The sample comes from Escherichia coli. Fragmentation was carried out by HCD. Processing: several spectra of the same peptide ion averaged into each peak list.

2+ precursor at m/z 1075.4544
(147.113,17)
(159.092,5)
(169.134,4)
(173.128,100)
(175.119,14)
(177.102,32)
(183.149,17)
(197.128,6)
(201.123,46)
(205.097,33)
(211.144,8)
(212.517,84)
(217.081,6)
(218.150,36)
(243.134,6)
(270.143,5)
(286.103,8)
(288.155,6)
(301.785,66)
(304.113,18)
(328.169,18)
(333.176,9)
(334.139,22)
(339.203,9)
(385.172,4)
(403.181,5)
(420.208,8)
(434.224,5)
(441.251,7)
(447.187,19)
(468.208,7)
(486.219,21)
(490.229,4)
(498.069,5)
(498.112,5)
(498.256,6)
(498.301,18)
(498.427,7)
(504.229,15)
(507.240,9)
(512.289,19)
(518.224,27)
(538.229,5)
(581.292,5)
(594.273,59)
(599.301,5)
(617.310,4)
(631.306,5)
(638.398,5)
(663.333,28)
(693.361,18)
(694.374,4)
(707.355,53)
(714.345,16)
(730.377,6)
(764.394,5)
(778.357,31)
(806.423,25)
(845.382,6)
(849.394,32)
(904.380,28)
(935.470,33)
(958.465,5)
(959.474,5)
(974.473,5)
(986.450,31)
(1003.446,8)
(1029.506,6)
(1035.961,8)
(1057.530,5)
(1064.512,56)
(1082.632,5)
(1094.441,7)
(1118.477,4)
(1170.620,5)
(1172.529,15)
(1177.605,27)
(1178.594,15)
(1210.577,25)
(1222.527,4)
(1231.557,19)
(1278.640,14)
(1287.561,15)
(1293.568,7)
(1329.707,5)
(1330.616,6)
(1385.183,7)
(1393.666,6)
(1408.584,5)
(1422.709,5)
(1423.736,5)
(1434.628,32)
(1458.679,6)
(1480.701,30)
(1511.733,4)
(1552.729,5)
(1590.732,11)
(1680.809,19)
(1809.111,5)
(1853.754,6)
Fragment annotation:
- y2-NH3, 201.123
- y2, 218.150
- b2, 205.097
- a2, 177.102
- y7, 663.333
- b3, 334.139
- y1, 147.113
- y3, 333.176
- y4, 434.224
- b5, 538.229
- imm(W), 159.092
Ranking:
#1 GFEFGVFDWH(ph)ANGTATDAK (90%)
Mods: phosphorylation on H10 | Explained intensity: 15% | Protein match: Leu/Ile/Val-binding protein (livJ, P0AD96) | Protein positions: 349-367 | Protein's organism: Escherichia coli | Order taken from the database: G1-F2, F4-G5, V6-N12, G13-A15